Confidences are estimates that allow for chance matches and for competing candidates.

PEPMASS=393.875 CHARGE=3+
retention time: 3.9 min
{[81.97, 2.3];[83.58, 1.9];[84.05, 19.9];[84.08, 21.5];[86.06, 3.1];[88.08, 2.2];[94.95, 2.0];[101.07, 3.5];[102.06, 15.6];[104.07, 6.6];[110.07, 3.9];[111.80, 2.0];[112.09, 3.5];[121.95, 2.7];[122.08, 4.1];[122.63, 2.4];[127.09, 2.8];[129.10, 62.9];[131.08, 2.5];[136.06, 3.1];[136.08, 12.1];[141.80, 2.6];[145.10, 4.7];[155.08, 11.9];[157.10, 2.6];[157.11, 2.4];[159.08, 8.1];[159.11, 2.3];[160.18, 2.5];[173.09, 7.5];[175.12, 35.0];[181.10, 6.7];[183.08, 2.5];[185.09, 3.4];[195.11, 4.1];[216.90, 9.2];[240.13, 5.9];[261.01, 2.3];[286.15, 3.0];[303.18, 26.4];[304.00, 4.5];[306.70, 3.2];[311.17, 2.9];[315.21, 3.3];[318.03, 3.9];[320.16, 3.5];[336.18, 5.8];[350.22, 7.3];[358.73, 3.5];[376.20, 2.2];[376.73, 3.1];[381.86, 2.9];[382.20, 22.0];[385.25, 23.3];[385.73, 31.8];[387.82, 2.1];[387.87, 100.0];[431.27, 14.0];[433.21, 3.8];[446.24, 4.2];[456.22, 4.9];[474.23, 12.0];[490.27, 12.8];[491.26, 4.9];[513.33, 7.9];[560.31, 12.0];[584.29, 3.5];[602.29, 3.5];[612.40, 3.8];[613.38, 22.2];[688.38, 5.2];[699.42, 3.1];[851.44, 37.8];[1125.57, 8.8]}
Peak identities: y1 (175.12), y2 (303.18), y3 (431.27), y4 (560.31), y5 (688.38), y6 (851.44), y7++ (490.27), y1-H2O (157.11), y2-NH3 (286.15), y5-NH3++ (336.18), b2-H2O (183.08), b3-H2O (311.17), b4-H2O (474.23), b5-H2O (602.29), a1 (102.06), a2 (173.09), p-H2O+++ (387.87), internal AKYQ (491.26), E-H2O immonium (84.05), K-NH3 immonium (84.08), Q immonium (101.07), R-NH3 immonium (112.09), Y immonium (136.08)
Candidates, best first:
  EAKYQEKQR | confident, 99%
Calculated monoisotopic mass: 1178.6044 Da | Backbone bonds with an ion: 7 of 8 | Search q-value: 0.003 | Taxon: Homo sapiens

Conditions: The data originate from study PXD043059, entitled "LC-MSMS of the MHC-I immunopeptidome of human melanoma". Sampled organism(s): Homo sapiens. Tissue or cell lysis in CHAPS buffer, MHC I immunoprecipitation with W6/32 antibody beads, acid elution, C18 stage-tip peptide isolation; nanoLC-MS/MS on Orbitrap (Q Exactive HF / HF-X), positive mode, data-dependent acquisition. Sample conditions: extract: MHC class I immunoprecipitated peptides. The peptides under study were measured in the absence of a protease digestion step.